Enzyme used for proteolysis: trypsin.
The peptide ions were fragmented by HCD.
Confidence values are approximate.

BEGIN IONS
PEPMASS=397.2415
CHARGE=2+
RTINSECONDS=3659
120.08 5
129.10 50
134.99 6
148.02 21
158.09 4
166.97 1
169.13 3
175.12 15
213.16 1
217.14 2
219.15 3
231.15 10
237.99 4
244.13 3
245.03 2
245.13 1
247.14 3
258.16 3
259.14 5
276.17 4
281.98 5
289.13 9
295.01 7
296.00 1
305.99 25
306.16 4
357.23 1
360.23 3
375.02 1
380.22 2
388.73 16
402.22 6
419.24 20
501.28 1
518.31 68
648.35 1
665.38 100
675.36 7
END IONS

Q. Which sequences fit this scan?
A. KFVLMR (0.99)

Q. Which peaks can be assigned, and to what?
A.
120.08 → Imm-F
158.09 → y1-NH3
175.12 → y1
213.16 → internal VL
217.14 → internal LM-CO
219.15 → internal FV-CO
245.13 → internal LM
247.14 → internal FV
258.16 → b2-H2O
259.14 → b2-NH3
276.17 → b2
289.13 → y2-NH3
306.16 → y2
357.23 → b3-H2O
360.23 → internal FVL
388.73 → precursor-NH3++
402.22 → y3-NH3
419.24 → y3
501.28 → y4-NH3
518.31 → y4
648.35 → y5-NH3
665.38 → y5

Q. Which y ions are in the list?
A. y1, y2, y3, y4 and y5.

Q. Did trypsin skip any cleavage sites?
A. 1 (after K1).

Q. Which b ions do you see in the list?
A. b2.